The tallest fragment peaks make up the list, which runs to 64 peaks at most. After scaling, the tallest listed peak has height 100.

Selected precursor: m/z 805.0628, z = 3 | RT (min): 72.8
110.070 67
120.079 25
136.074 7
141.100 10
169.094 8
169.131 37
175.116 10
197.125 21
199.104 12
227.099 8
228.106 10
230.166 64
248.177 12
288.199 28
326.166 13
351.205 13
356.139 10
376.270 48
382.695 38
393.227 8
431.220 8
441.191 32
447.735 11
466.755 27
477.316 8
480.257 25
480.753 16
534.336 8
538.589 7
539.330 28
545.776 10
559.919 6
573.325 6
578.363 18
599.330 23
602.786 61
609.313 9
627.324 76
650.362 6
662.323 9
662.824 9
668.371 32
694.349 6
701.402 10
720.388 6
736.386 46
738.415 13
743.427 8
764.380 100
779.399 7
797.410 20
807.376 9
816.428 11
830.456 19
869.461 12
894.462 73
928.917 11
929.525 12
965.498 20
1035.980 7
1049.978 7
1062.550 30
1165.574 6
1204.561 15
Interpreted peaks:
imm. H	110.070
imm. F	120.079
imm. Y	136.074
internal-PA-CO	141.100
internal-PA	169.094
internal-PV-CO	169.131
internal-PV	197.125
internal-PE-CO	199.104
internal-PE	227.099
cleaved tag	230.166
internal-PVE	326.166
internal-PEE	356.139
y1+	376.270
b4++	382.695
b1+	393.227
b5++	431.220
internal-PVED	441.191
y5++	447.735
b2+	480.257
b6++	480.753
y2+	539.330
a3+	599.330
b8++	602.786
b3-H2O+	609.313
b3+	627.324
y3-H2O+	650.362
y9++	662.824
y3+	668.371
a4+	736.386
b4+	764.380
y4-H2O+	779.399
y4+	797.410
y5+	894.462
b14-H2O++	928.917
y6+	965.498
y7+	1062.550
b8+	1204.561
Rank 1: (tmt)-YSFHPVEDFPAPEEYK(tmt)
Confidence: very high
PTMs: a TMT 6/10/11-plex tag on the N-terminus and a TMT 6/10/11-plex tag on K16 | Elemental formula: C109[13C]8H163N21[15N]2O32 | Source protein: WAS/WASL-interacting protein family member 2 (Wipf2, Q6PEV3) | Position in protein: 400-415 | Protein's organism: Mus musculus | Stretches of unproven order: none

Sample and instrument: Sample species: Mus musculus. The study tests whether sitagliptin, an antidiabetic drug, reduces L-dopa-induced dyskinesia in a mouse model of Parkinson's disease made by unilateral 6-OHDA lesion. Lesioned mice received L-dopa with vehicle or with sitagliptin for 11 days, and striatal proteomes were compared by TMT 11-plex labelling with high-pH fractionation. The sample: run type: fraction series; material: striatum; mixed conditions: vehicle + L-dopa and sitagliptin + L-dopa; fraction: fraction 05. Cleaved with trypsin. Acquisition: HCD on Orbitrap Exploris 240.